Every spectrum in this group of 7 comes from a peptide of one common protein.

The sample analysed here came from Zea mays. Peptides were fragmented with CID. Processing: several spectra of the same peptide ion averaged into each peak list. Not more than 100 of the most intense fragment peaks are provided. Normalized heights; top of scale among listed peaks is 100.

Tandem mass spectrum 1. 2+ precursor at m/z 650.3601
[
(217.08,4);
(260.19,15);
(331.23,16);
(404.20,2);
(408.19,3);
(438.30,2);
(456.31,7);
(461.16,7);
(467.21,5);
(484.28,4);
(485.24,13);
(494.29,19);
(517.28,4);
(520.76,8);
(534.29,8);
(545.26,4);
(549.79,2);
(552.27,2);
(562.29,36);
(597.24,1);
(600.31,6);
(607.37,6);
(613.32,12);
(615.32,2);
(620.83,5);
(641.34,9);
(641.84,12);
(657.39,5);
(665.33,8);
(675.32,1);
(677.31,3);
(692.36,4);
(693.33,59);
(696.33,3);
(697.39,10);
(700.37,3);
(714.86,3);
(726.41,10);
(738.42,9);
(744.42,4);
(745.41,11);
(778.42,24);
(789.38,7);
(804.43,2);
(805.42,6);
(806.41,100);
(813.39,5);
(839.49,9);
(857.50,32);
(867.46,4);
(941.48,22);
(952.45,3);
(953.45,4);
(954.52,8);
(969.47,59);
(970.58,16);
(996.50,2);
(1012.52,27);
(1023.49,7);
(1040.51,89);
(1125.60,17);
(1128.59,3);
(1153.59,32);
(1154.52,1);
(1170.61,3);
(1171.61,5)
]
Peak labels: 806.41 [b6], 1040.51 [b8], 693.33 [b5], 969.47 [b7], 562.29 [b4], 1153.59 [b9], 1012.52 [a8], 778.42 [a6], 941.48 [a7], 494.29 [y4], 1125.60 [y9-H2O], 331.23 [y3], 260.19 [y2], 485.24 [b7++], 641.84 [precursor-NH3++], 641.34 [precursor-H2O++], 738.42 [y6], 665.33 [a5], 520.76 [b8++], 534.29 [a4], 789.38 [b6-NH3], 1023.49 [b8-NH3], 607.37 [y5], 545.26 [b4-NH3], 867.46 [y7], 953.45 [b7-NH3 13C], 952.45 [b7-NH3], 408.19 [int(MLY)], 675.32 [b5-H2O]
Candidate: RYLEMLYALK
Estimated confidence: confident

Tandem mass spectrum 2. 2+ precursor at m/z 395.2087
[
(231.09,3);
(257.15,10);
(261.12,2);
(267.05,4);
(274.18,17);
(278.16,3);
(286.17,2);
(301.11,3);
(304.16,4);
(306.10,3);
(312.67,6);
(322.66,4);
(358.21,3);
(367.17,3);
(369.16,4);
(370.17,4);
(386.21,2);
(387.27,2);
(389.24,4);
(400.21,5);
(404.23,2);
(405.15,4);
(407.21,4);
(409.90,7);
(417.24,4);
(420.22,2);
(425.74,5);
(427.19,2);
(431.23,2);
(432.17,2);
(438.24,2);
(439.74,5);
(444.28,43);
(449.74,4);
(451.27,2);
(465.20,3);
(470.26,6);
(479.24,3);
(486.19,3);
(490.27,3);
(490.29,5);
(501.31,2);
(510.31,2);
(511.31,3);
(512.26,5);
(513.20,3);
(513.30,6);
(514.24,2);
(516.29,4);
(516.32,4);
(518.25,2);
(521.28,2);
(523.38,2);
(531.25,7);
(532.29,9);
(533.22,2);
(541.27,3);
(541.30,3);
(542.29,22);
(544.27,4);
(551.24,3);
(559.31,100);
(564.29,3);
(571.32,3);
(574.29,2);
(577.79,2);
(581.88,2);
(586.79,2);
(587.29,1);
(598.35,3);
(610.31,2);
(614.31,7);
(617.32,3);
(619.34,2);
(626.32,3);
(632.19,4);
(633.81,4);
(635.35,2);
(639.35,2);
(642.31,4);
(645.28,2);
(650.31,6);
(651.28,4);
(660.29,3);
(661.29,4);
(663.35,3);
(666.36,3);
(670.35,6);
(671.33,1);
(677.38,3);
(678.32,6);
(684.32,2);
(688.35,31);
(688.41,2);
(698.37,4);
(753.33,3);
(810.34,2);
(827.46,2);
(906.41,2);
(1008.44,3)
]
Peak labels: 559.31 [y5], 444.28 [y4], 688.35 [y6], 542.29 [y5-NH3], 274.18 [y2], 257.15 [y2-NH3], 670.35 [y6-H2O], 231.09 [b2], 387.27 [y3], 386.21 [precursor-H2O++], 671.33 [y6-NH3]
Candidate: TEN[Deamidated]GIVR
Estimated confidence: confident

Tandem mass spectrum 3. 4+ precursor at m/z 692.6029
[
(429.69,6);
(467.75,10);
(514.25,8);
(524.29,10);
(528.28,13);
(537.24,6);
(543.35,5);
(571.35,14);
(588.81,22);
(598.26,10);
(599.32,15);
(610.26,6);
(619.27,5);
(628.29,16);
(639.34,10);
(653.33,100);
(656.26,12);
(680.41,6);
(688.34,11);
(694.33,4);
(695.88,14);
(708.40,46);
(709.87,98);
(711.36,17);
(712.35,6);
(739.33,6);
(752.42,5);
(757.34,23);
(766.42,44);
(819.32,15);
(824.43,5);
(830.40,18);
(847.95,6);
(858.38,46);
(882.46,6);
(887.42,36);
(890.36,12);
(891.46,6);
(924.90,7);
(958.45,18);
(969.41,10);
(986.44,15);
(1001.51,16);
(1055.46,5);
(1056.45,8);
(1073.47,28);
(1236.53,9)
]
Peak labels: 653.33 [b11++], 709.87 [b12++], 858.38 [y7], 708.40 [b6], 766.42 [b13++], 1073.47 [y9], 757.34 [y6], 588.81 [b10++], 628.29 [y5], 986.44 [y8], 571.35 [b5], 688.34 [precursor-NH3++++], 969.41 [y8-NH3], 598.26 [int(PEIEE)], 467.75 [b8++], 524.29 [b9++], 1236.53 [y10], 1056.45 [y9-NH3], 514.25 [y4], 610.26 [y10-NH3++], 882.46 [b15-H2O++], 680.41 [a6], 891.46 [b15++], 537.24 [y9++], 847.95 [b14++], 429.69 [y7++], 739.33 [y6-H2O], 543.35 [a5], 1055.46 [y9-H2O]
Candidate: RLTSLHPEIEELLYSQTENTEHK
Estimated confidence: confident

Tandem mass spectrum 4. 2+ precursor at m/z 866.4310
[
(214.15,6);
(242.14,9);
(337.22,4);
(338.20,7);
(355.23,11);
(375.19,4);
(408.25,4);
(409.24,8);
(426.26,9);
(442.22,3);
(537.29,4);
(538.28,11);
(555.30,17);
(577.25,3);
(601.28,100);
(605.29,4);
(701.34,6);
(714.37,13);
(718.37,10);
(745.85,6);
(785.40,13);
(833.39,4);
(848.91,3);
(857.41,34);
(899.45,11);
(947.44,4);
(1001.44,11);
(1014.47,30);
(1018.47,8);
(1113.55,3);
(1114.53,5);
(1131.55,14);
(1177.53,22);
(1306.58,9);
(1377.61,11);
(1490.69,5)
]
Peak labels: 601.28 [y5], 857.41 [precursor-H2O++], 1014.47 [y9], 1177.53 [y10], 555.30 [b5], 1131.55 [b10], 714.37 [y6], 785.40 [y7], 1001.44 [b9-NH3], 355.23 [b3], 899.45 [y8], 538.28 [b5-NH3], 1377.61 [y12], 718.37 [b6], 242.14 [b2], 1306.58 [y11], 426.26 [b4], 409.24 [b4-NH3], 1018.47 [b9], 338.20 [b3-NH3], 745.85 [y13++], 701.34 [b6-NH3], 214.15 [a2], 1490.69 [y13], 1114.53 [b10-NH3], 537.29 [b5-H2O], 375.19 [y3], 947.44 [b8], 337.22 [b3-H2O], 408.25 [b4-H2O], 833.39 [b7], 1113.55 [b10-H2O]
Candidate: QIIAEYN[Deamidated]NAIPEAER
Estimated confidence: fairly confident

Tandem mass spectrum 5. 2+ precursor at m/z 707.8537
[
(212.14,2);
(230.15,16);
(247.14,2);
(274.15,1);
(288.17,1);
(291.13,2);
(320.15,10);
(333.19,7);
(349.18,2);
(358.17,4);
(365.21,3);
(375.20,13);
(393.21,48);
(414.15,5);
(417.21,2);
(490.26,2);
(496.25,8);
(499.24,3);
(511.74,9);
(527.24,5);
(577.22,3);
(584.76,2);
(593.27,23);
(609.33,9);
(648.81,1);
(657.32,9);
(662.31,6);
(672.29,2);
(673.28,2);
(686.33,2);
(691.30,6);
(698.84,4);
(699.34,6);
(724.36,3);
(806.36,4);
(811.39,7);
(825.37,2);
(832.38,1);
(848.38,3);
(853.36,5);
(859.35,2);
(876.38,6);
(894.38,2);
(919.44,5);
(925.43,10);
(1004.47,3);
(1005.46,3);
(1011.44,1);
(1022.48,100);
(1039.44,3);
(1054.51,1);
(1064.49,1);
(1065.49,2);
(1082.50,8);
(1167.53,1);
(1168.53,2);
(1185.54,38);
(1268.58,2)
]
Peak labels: 1022.48 [y8], 393.21 [b3], 1185.54 [y9], 593.27 [y9++], 230.15 [b2], 375.20 [b3-H2O], 925.43 [y7], 511.74 [y8++], 609.33 [y4], 657.32 [y10++], 496.25 [y3], 1082.50 [b9], 811.39 [y6], 333.19 [y2], 699.34 [precursor-NH3++], 527.24 [int(PNSDL)], 414.15 [int(PNSD)], 919.44 [b8], 806.36 [b7], 698.84 [precursor-H2O++], 724.36 [y5], 365.21 [a3], 1005.46 [y8-NH3], 1004.47 [y8-H2O], 1268.58 [b10], 212.14 [b2-H2O], 584.76 [y9-NH3++], 1168.53 [y9-H2O 13C], 1065.49 [b9-H2O 13C], 490.26 [b4], 648.81 [y10-NH3++], 1064.49 [b9-H2O], 1054.51 [a9], 1167.53 [y9-H2O]
Candidate: TKYPNSDLYWK
Estimated confidence: confident

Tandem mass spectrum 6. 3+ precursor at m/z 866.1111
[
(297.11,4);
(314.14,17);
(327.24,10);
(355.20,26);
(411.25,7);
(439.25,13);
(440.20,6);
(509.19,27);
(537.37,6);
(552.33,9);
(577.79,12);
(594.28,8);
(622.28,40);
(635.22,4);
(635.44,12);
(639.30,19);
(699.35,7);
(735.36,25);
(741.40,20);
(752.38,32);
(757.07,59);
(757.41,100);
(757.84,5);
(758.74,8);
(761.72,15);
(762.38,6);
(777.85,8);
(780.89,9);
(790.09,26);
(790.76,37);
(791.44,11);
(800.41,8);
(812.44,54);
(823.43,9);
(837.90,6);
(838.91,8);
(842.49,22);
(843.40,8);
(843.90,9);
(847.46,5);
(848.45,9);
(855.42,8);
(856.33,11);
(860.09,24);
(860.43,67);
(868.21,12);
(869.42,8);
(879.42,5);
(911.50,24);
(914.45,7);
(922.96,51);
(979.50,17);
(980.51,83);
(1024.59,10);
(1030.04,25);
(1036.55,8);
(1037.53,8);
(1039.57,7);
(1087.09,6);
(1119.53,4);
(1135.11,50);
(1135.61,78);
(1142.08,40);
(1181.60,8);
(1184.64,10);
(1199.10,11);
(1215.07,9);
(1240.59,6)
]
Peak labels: 860.43 [precursor-NH3+++], 812.44 [y7], 922.96 [y17++], 1142.08 [y21++], 622.28 [b6-NH3], 752.38 [b7], 509.19 [b5-NH3], 355.20 [y3], 735.36 [b7-NH3], 860.09 [precursor-H2O+++], 911.50 [y8], 741.40 [y6], 639.30 [b6], 314.14 [b3], 979.50 [y18++], 761.72 [y21+++], 439.25 [int(PDLI)], 1199.10 [y22++], 1024.59 [y9], 848.45 [b8-NH3], 780.89 [y14++], 552.33 [int(PDLII)], 914.45 [y17-NH3++], 699.35 [y13++], 440.20 [int(NPDL)], 837.90 [y15++], 847.46 [b8-H2O], 297.11 [b3-NH3]
Candidate: QANPDLIIGNYSDGNLVAC[Carbamidomethyl]LLAHK
Estimated confidence: confident

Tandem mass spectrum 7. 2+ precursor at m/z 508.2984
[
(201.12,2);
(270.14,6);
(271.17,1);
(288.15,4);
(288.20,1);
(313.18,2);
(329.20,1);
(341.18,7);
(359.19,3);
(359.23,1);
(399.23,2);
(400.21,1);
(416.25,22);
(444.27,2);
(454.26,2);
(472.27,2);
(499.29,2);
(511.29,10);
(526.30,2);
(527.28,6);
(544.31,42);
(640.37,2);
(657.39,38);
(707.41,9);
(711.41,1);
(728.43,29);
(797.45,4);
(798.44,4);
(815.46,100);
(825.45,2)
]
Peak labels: 815.46 [y8], 544.31 [y5], 657.39 [y6], 728.43 [y7], 416.25 [y4], 341.18 [b4-H2O], 527.28 [y5-NH3], 270.14 [b3-H2O], 798.44 [y8-NH3], 288.15 [b3], 797.45 [y8-H2O], 359.19 [b4], 201.12 [b2], 499.29 [precursor-H2O++], 313.18 [int(ALQ)], 640.37 [y6-NH3], 399.23 [y4-NH3], 472.27 [b5], 454.26 [b5-H2O], 444.27 [a5], 359.23 [y3], 711.41 [y7-NH3], 329.20 [y6++], 400.21 [int(SALQ)], 271.17 [y2-NH3], 288.20 [y2]
Candidate: SLSALQGALR
Estimated confidence: confident

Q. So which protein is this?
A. Sucrose synthase 2 (SUS1, P49036).

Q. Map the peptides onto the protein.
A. QIIAEYNNAIPEAER (50-64), SLSALQGALR (205-214), TENGIVR (374-380), QANPDLIIGNYSDGNLVACLLAHK (408-431), TKYPNSDLYWK (446-456), RLTSLHPEIEELLYSQTENTEHK (545-567), RYLEMLYALK (788-797).

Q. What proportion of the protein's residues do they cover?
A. Coverage 12% (100/816 residues).